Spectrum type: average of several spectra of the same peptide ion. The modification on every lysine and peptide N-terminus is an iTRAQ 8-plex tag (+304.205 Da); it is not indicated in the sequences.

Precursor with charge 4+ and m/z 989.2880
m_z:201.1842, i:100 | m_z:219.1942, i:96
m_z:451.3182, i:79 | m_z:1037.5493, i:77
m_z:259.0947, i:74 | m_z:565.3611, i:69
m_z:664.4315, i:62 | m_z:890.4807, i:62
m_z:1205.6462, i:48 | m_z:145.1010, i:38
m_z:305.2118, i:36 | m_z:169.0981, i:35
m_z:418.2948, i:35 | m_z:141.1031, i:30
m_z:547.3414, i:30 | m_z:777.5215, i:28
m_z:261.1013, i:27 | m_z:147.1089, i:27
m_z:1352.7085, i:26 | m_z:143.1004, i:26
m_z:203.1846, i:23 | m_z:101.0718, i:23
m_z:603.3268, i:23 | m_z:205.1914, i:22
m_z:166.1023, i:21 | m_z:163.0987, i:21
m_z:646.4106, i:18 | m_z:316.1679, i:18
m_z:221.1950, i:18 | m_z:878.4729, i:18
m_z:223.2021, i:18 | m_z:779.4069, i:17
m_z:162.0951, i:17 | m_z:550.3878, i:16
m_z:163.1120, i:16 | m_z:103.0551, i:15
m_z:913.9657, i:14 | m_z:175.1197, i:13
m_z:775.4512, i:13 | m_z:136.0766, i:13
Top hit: IEVEDFPAFILVDDKGN[+0.9840]DFFQQIVNK, probability 0.99
Calculated monoisotopic mass: 3953.1230 Da
Explained intensity: 52%
Backbone bonds with an ion: 13 of 25
Protein's organism: Escherichia coli
Order taken from the database: P7-A8, I10-G16, N17-Q22
Fragment matches:
y1 +K	451.3182
y2 +N	565.3611
y3 +V	664.4315
y4 +I	777.5215
y10 2+	779.4069
b1 +I	418.2948
b2 +E	547.3414
b3 +V	646.4106
b4 +E	775.4512
b5 +D	890.4807
b6 +F	1037.5493
b8 +PA	1205.6462
b9 +F	1352.7085
int(PA-CO)	141.1031
int(PA)	169.0981
int(FPA)	316.1679
imm(Q)	101.0718
tag ion	305.2118

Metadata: Origin (species): Escherichia coli. Ions fragmented via HCD.